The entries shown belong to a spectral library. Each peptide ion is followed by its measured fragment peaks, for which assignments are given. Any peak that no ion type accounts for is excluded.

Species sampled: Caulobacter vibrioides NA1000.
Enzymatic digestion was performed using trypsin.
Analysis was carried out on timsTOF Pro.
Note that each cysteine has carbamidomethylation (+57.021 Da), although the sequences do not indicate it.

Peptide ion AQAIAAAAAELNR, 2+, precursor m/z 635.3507
mass=200.105, height=5 b2
mass=214.120, height=6 int. AAA
mass=254.111, height=3 b3-NH3
mass=271.140, height=38 b3
mass=272.123, height=3 int. AAE
mass=313.189, height=7 int. QAI
mass=327.202, height=3 int. AIAA
mass=356.230, height=13 a4
mass=367.196, height=5 b4-NH3
mass=372.703, height=3 y7++
mass=384.222, height=27 b4
mass=402.247, height=10 y3
mass=438.235, height=4 b5-NH3
mass=498.302, height=3 a6
mass=509.269, height=5 b6-NH3
mass=526.296, height=6 b6
mass=531.291, height=9 y4
mass=590.825, height=2 y12-H2O++
mass=597.335, height=4 b7
mass=602.325, height=19 y5
mass=656.339, height=3 y6-NH3
mass=673.363, height=61 y6
mass=744.400, height=59 y7
mass=815.438, height=85 y8
mass=868.452, height=3 b10
mass=886.474, height=100 y9
mass=999.565, height=27 y10
mass=1070.595, height=76 y11
Chance of being right: 99%